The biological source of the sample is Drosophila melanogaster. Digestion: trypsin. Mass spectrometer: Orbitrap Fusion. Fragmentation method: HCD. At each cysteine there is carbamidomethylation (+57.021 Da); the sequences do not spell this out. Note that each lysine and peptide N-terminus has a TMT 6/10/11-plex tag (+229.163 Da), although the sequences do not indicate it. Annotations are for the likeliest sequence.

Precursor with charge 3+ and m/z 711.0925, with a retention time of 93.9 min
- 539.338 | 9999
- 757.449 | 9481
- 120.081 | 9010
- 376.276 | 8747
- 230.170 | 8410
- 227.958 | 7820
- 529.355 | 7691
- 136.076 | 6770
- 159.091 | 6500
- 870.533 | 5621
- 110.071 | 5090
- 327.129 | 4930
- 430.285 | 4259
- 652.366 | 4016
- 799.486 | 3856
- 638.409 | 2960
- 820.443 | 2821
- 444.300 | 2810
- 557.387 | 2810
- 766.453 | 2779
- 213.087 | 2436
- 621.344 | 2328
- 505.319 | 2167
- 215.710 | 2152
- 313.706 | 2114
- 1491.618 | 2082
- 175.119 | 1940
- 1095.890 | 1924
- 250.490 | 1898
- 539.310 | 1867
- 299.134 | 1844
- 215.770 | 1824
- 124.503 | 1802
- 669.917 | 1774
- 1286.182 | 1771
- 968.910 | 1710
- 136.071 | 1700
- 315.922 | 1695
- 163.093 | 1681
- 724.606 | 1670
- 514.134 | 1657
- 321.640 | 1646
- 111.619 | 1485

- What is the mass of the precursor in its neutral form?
  2130.256 Da [(m/z − 1.00728) × 3].

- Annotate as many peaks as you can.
  376.276 is y1 +K | 539.338 is y2 +Y | 638.409 is y3 +V | 539.310 is y7^2 | 430.285 is b2 +SL | 529.355 is b3 +V | 757.449 is b5 +PM | 870.533 is b6 +L | 327.129 is internal-PDN | 136.076 is immonium Y | 230.170 is tag ion

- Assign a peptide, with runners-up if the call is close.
  SLVPMLLAPDNLVYK - 99%

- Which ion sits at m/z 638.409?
  Assignment for m/z 638.409: y3, i.e. the last 3 residues (VYK), charge 1+.

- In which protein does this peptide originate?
  Atlastin (atl, Q9VC57), residues 274 to 288.